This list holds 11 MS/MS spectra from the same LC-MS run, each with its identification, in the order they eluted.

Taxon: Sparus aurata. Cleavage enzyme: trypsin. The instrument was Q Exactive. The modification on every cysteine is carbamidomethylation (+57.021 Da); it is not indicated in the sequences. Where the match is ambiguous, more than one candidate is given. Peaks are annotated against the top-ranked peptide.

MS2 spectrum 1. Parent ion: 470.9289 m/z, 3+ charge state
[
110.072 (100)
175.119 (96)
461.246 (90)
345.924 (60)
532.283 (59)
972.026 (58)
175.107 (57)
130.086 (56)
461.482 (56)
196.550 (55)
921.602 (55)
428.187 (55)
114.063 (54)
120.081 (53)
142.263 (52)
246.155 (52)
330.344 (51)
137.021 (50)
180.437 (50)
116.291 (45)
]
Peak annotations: 175.119 [y1 +R], 246.155 [y2 +A], 461.246 [y4 +SQ], 532.283 [y5 +A], 110.072 [immonium H]
First choice: LHTLEALTASQAR, probability 0.90

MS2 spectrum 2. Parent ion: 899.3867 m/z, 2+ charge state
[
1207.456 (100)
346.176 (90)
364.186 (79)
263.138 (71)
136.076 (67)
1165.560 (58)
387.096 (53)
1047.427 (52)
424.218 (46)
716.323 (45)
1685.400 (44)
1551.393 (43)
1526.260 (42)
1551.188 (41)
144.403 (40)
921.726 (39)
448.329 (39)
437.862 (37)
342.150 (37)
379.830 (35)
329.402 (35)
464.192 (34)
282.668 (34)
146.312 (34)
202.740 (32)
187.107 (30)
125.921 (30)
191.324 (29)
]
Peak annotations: 424.218 [y3 +NYK], 716.323 [y5 +YE], 1047.427 [y8 +SED], 1207.456 [y9 +C], 263.138 [b2 +VY], 364.186 [b3 +T], 346.176 [b3-H2O], 136.076 [immonium Y]
First choice: VYTVQCSEDYENYK, probability 0.90

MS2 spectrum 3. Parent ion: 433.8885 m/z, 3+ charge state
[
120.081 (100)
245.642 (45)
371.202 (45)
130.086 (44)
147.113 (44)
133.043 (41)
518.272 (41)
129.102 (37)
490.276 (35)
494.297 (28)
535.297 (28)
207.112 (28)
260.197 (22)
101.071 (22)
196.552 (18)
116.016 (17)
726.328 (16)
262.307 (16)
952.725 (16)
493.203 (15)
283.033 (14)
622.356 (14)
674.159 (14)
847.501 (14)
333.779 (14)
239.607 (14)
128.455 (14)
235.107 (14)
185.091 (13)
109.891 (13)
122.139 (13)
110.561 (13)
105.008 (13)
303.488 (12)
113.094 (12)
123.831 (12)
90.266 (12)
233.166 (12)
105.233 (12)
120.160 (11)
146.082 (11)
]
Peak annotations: 147.113 [y1 +K], 260.197 [y2 +L], 494.297 [y4 +SF], 622.356 [y5 +Q], 371.202 [b3 +VRD], 518.272 [b4 +F], 129.102 [y1-H2O], 130.086 [y1-NH3], 120.081 [b2-NH3++], 490.276 [a4], 101.071 [immonium Q], 133.043 [immonium C(cam)]
First choice: VRDFCQSFLK, probability 0.99

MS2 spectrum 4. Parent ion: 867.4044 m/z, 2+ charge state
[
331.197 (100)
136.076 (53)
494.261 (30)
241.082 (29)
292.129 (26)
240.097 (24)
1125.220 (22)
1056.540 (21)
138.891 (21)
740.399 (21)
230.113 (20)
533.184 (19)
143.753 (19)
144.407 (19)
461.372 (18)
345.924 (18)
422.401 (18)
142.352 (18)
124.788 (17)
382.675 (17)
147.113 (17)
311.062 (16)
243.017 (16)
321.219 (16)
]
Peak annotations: 147.113 [y1 +K], 331.197 [y3 +PS], 494.261 [y4 +Y], 740.399 [y6 +VF], 1056.540 [y9 +TSQ], 240.097 [b2-H2O], 241.082 [b2-NH3], 533.184 [b4-NH3], 230.113 [a2], 292.129 [int YQ], 136.076 [immonium Y]
First choice: QEEYQTSQVFYPSK, probability 0.90

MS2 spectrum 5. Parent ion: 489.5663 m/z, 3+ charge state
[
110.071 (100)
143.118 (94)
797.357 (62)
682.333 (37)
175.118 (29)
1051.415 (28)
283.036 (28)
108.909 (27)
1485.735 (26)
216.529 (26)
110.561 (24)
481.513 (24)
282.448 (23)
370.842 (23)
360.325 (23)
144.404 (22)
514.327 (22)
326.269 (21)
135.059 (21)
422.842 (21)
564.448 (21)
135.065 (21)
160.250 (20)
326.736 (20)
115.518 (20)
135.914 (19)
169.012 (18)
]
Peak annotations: 175.118 [y1 +R], 682.333 [y5], 797.357 [y6 +D], 143.118 [a2], 110.071 [immonium H]
First choice: GLQSFHDFSCIR, probability 0.90

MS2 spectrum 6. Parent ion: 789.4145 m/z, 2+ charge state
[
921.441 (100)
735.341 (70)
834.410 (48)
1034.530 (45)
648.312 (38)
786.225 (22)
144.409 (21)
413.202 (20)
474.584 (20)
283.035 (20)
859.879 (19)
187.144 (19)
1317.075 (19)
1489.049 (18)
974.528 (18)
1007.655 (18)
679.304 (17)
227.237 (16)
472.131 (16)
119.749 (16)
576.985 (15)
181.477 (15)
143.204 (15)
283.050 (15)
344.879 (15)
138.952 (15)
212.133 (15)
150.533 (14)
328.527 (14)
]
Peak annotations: 648.312 [y6], 735.341 [y7 +S], 834.410 [y8 +V], 921.441 [y9 +S], 1034.530 [y10 +L], 413.202 [b4-H2O], 187.144 [a2]
First choice: LTESLLSVSPSGMTR, probability 0.90

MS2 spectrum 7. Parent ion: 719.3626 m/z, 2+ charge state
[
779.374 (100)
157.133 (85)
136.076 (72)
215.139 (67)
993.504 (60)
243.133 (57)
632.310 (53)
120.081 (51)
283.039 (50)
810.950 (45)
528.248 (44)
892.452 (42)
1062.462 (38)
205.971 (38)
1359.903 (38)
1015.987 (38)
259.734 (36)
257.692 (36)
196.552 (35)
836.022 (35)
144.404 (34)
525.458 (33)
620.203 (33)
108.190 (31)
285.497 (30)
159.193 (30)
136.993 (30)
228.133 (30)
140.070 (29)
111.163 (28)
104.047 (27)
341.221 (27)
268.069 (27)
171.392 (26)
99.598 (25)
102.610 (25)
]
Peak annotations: 632.310 [y6], 779.374 [y7 +F], 892.452 [y8 +L], 993.504 [y9 +T], 243.133 [b2 +EL], 528.248 [b5-H2O], 215.139 [a2], 120.081 [immonium F]
First choice: ELMATLFNSGQAR, probability 0.90

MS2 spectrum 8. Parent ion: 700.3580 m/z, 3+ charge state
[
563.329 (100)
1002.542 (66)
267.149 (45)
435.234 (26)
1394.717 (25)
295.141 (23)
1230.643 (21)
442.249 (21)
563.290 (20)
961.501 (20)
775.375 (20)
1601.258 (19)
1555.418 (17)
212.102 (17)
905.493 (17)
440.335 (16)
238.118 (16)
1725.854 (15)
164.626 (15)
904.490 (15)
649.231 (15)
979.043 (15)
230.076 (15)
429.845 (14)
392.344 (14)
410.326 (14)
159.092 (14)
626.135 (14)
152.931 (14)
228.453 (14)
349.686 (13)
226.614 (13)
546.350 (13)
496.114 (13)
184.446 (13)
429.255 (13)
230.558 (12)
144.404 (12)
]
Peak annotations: 563.329 [y4], 905.493 [y7 +LND], 1002.542 [y8 +P], 1230.643 [y10 +DL], 295.141 [b2 +FF], 775.375 [y6-NH3], 267.149 [a2], 212.102 [int GPG]
First choice: FFGPGTVYDLPLNDPYRK, probability 0.90

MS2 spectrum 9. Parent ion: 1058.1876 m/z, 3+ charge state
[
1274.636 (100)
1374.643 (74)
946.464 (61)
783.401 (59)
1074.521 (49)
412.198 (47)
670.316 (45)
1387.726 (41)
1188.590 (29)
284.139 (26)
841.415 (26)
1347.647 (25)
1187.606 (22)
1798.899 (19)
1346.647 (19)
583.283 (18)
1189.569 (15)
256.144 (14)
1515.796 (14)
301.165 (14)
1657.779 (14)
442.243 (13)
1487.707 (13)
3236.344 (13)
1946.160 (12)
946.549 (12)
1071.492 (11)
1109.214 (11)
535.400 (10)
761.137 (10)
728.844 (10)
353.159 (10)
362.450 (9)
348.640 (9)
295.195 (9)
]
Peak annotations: 583.283 [y5], 670.316 [y6 +S], 783.401 [y7 +L], 946.464 [y8 +Y], 1074.521 [y9 +Q], 1187.606 [y10 +L], 1274.636 [y11 +S], 1387.726 [y12 +I], 1798.899 [y15 +PWQ], 1487.707 [y25++], 841.415 [b8], 1374.643 [b12], 1657.779 [b14 +PW], 1346.647 [a12], 256.144 [int WP-CO], 284.139 [int WP], 412.198 [int PWQ], 1347.647 [a12 isotope]
First choice: VVNGEDARPYSWPWQISLQYLSGSTYR, probability 0.90

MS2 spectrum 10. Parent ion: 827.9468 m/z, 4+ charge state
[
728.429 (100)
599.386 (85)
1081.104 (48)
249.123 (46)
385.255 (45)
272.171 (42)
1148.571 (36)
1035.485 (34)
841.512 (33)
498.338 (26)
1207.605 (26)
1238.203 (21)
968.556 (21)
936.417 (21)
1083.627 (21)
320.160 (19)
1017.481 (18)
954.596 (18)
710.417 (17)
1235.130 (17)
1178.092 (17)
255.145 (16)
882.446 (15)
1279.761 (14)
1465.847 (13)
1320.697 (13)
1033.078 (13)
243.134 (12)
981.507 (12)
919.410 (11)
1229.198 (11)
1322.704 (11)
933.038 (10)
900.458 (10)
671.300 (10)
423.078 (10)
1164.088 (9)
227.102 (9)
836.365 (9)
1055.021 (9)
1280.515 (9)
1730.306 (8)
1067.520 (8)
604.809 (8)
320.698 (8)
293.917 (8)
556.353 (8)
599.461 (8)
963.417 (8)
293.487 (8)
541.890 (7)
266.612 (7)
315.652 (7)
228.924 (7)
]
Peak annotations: 272.171 [y2 +PR], 385.255 [y3 +L], 498.338 [y4 +L], 599.386 [y5 +T], 728.429 [y6 +E], 841.512 [y7 +L], 954.596 [y8 +L], 1083.627 [y9 +E], 1279.761 [y11 +PV], 1465.847 [y12 +W], 1081.104 [y18++], 249.123 [b2 +TF], 320.160 [b3 +A], 936.417 [b8], 1035.485 [b9 +V], 1148.571 [b10 +L], 1178.092 [b20++], 255.145 [y2-NH3], 710.417 [y6-H2O], 1229.198 [y21-NH3++], 1017.481 [b9-H2O], 1055.021 [b18-H2O++], 227.102 [int PE], 243.134 [int LE]
First choice: TFAYTNHTVLPEALERWPVELLETLLPR, probability 0.99

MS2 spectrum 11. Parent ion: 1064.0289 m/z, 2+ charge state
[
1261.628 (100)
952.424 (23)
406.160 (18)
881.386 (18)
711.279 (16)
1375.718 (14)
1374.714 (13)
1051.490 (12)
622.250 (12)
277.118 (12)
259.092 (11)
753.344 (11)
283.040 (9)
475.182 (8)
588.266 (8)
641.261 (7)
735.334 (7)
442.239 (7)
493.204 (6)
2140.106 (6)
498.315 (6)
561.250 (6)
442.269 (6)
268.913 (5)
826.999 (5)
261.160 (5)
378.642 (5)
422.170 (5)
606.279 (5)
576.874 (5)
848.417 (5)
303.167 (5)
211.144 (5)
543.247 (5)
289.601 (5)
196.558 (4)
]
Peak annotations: 422.170 [y3 +CDK], 493.204 [y4 +A], 711.279 [y6 +SM], 881.386 [y8 +GL], 952.424 [y9 +A], 1051.490 [y10 +V], 1261.628 [y12 +PL], 1374.714 [y13 +L], 606.279 [b5], 753.344 [b6 +F], 588.266 [b5-H2O], 735.334 [b6-H2O], 848.417 [b7-H2O], 211.144 [int LP], 259.092 [int EE], 261.160 [int FL], 277.118 [int FE], 406.160 [int FEE], 1375.718 [y13 isotope]
First choice: LSFEEFLPLVAGLSMACDK, probability 0.99